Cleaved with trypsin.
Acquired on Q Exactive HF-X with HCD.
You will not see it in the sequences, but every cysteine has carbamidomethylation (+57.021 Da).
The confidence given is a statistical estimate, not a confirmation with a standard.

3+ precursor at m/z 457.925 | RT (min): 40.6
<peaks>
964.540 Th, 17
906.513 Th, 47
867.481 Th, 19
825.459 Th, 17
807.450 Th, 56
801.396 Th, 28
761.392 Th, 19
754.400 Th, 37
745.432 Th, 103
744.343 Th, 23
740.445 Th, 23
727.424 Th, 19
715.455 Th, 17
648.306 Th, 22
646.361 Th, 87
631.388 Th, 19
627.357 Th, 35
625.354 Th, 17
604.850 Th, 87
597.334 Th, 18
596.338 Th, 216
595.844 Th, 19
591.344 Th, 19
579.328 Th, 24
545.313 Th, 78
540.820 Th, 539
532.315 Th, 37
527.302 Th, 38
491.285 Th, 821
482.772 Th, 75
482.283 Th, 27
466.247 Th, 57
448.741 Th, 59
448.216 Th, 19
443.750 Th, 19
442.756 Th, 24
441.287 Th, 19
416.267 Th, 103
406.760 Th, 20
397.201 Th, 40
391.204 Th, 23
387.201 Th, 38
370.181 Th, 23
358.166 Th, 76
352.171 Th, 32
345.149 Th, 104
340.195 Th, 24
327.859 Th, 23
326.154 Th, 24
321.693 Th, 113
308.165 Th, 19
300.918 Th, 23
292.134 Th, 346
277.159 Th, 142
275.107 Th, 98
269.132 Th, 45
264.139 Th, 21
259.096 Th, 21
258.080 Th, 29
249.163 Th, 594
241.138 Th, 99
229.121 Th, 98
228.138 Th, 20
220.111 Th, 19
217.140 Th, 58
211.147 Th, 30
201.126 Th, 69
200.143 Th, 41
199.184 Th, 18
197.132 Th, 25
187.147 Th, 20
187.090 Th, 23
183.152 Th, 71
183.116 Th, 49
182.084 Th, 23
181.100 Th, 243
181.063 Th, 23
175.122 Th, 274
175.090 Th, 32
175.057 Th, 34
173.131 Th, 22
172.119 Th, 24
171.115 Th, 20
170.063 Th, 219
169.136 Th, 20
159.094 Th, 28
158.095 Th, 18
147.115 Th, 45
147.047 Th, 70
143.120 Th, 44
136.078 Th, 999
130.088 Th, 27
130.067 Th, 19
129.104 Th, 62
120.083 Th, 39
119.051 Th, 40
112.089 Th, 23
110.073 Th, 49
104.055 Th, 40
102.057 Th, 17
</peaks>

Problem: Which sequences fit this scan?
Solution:
* YQVPIEVRPDR - very strong

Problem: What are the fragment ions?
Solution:
mz,ion
102.057,immonium E
112.089,immonium R-NH3
136.078,immonium Y
158.095,y1-NH3
169.136,int(VP-CO)
175.122,y1
183.152,int(PI-CO)
197.132,int(VP)
200.143,int(QV-CO)
201.126,int(EV-CO)
211.147,int(PI)
228.138,int(QV)
229.121,int(EV)
264.139,a2
275.107,b2-NH3
292.134,b2
321.693,y5 2+
327.859,y8 3+
340.195,int(PIE)
370.181,y3-NH3
387.201,y3
391.204,b3
442.756,y7 2+
482.283,y8-H2O 2+
482.772,y8-NH3 2+
491.285,y8 2+
540.820,y9 2+
595.844,y10-H2O 2+
596.338,y10-NH3 2+
604.850,y10 2+
625.354,y5-NH3
754.400,y6-NH3
867.481,y7-NH3
964.540,y8-NH3